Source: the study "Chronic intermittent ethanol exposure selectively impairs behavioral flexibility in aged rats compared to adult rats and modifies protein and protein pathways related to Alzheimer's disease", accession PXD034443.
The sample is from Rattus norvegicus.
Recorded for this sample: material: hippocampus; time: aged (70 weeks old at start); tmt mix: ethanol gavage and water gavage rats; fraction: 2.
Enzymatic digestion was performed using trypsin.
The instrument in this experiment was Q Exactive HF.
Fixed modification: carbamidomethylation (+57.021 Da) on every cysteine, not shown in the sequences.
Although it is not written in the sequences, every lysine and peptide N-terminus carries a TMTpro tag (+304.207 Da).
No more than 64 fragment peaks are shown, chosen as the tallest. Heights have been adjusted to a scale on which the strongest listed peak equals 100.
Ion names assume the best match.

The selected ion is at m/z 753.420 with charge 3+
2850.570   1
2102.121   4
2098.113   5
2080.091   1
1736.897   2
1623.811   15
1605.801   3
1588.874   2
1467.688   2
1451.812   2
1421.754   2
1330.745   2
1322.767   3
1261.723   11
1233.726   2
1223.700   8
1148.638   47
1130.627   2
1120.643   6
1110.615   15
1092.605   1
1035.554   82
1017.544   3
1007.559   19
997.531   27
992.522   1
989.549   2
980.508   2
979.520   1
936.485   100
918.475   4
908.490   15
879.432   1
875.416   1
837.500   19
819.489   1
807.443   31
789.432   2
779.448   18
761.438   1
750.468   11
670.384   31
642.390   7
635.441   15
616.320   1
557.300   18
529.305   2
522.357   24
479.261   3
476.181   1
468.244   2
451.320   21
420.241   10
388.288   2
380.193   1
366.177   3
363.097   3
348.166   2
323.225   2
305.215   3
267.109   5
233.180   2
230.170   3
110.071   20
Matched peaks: 451.32 y1, 522.36 y2, 635.44 y3, 750.47 y4, 837.50 y5, 997.53 y6, 1110.62 y7, 1223.70 y8, 1322.77 y9, 1451.81 y10, 1588.87 y11, 420.24 b1, 557.30 b2, 670.38 b3, 807.44 b4, 936.49 b5, 1035.55 b6, 1148.64 b7, 1261.72 b8, 1421.75 b9, 1623.81 b11, 1736.90 b12, 819.49 y5-H2O, 979.52 y6-H2O, 980.51 y6-NH3, 1092.61 y7-H2O, 789.43 b4-H2O, 918.48 b5-H2O, 1017.54 b6-H2O, 1130.63 b7-H2O, 1605.80 b11-H2O, 529.31 a2, 642.39 a3, 779.45 a4, 908.49 a5, 1007.56 a6, 1120.64 a7, 1233.73 a8, 267.11 int(HE), 348.17 int(HEV-H2O), 363.10 int(CSD), 366.18 int(HEV), 380.19 int(LHE), 476.18 int(LCSD), 479.26 int(LHEV), 110.07 immonium H, 305.22 intact tag
Interpretation: DHLHEVLLCSDLAK
Probability correct: 99%
Mods: only the fixed ones; Formula: C87[13C]14H166N22[15N]4O29S; Calculated monoisotopic mass: 2257.2386 Da; Explained intensity: 95%; Cleavages seen: 13 of 13; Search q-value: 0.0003; Precursor neutral mass: 2257.238 Da; Order not shown by the fragments: none